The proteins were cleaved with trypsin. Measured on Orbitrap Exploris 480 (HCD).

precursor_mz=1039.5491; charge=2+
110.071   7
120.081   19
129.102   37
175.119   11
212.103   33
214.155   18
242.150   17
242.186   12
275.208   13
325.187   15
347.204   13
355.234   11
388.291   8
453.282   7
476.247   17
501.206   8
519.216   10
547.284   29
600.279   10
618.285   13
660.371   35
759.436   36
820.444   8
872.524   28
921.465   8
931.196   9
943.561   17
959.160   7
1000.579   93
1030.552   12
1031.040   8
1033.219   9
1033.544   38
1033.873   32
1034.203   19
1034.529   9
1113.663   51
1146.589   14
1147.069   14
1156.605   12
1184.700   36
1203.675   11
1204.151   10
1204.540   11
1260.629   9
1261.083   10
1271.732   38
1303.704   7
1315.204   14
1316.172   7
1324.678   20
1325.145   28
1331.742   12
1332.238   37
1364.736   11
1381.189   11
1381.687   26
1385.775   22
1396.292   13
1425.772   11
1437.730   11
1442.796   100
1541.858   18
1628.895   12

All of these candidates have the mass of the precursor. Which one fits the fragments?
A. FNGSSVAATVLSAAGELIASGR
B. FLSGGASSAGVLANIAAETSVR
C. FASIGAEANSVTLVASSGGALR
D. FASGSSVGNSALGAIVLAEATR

D
Matched fragment ions of the b and y series: 1 for A, 1 for B, 4 for C and 16 for D.

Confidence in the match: very high
Labelled peaks: 175.12 -> y1 +R, 347.20 -> y3 +AT, 476.25 -> y4 +E, 547.28 -> y5 +A, 660.37 -> y6 +L, 759.44 -> y7 +V, 872.52 -> y8 +I, 943.56 -> y9 +A, 1000.58 -> y10 +G, 1113.66 -> y11 +L, 1184.70 -> y12 +A, 1271.73 -> y13 +S, 1385.78 -> y14 +N, 1442.80 -> y15 +G, 1541.86 -> y16 +V, 1628.90 -> y17 +S, 1425.77 -> y15-17, 519.22 -> b6-18, 618.29 -> b7-18, 1030.55 -> parent-18^2+, 1031.04 -> parent-17^2+, 242.15 -> int(ALG), 355.23 -> int(LGAI), 120.08 -> Imm-F